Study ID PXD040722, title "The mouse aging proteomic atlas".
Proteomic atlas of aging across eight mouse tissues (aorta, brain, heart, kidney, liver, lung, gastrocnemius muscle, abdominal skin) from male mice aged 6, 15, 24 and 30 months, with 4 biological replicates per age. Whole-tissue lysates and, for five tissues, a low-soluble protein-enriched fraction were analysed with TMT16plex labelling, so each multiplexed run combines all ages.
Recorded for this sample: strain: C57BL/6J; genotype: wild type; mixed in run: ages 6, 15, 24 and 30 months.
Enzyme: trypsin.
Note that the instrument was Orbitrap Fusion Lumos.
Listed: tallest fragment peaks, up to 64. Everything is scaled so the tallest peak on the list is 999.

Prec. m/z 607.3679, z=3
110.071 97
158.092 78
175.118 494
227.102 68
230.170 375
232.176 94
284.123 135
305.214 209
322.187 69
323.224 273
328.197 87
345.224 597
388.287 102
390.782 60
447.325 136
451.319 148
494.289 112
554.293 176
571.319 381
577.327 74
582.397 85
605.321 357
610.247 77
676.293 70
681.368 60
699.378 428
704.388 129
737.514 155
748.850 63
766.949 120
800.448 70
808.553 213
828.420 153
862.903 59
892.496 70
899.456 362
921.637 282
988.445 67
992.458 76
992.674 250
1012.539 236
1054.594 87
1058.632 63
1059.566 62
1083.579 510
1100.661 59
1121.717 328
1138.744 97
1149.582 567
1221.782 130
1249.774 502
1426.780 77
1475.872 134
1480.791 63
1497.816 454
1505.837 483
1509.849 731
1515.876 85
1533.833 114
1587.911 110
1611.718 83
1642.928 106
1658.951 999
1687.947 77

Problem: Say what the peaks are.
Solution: y1 +R 175.118, y3 +GL 345.224, y5 +PE 571.319, y6 +Q 699.378, y7 +E 828.420, y8 +A 899.456, y9 +L 1012.539, y10 +A 1083.579, b1 +[TMTpro]-K[TMTpro] 737.514, b2 +A 808.553, b3 +L 921.637, b4 +A 992.674, b5 +E 1121.717, b6 +Q 1249.774, b8 +PE 1475.872, b9²⁺ +G 766.949, y1-NH3 158.092, y3-NH3 328.197, y5-NH3 554.293, y6-H2O 681.368, b9-NH3 1515.876, a6 1221.782, int(PE) 227.102, int(PEG) 284.123, tag ion 305.214

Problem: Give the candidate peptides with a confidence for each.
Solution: [TMTpro]-K[TMTpro]ALAEQPEGLR
Posterior probability: 99%

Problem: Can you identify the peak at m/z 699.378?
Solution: m/z 699.378 corresponds to y6, i.e. the last 6 residues (QPEGLR), charge 1+.

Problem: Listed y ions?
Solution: y1, y3, y5, y6, y7, y8, y9 and y10.

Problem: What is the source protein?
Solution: Prominin-2 (Prom2, Q3UUY6), residues 376 to 386.

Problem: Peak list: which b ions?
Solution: b1, b2, b3, b4, b5, b6, b8 and b9.